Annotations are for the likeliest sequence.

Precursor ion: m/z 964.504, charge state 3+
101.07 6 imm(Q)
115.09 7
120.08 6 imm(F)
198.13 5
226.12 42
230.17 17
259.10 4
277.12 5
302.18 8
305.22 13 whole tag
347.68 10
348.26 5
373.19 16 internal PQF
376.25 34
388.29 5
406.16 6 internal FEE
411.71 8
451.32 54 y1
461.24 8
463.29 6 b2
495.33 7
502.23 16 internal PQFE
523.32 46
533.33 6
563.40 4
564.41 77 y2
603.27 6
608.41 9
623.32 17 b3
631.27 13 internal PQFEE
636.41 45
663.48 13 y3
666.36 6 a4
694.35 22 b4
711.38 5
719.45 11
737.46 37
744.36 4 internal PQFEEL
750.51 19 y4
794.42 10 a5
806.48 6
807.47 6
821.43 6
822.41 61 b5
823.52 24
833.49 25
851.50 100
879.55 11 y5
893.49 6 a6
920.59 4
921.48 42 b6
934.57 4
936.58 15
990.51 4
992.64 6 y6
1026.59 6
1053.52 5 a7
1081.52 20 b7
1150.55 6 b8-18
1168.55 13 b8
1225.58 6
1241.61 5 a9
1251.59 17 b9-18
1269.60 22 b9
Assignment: [TMTpro]-GTC[Carbamidomethyl]AQVC[Carbamidomethyl]STPQFEELESVLK[TMTpro], almost certain, 99%
Monoisotopic mass: 2890.4702 Da; Explained intensity: 49%; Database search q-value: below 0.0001; Order not fixed by the main ion series: G1-T2, P10-E14

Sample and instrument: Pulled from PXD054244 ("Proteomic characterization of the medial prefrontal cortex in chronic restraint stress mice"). The sample under study is from Mus musculus. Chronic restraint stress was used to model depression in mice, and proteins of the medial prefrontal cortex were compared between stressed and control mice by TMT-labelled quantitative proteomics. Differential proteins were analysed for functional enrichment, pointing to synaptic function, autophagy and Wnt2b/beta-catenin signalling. Recorded for this sample: material: medial prefrontal cortex. The digestion used trypsin. Which instrument? Orbitrap Fusion Lumos.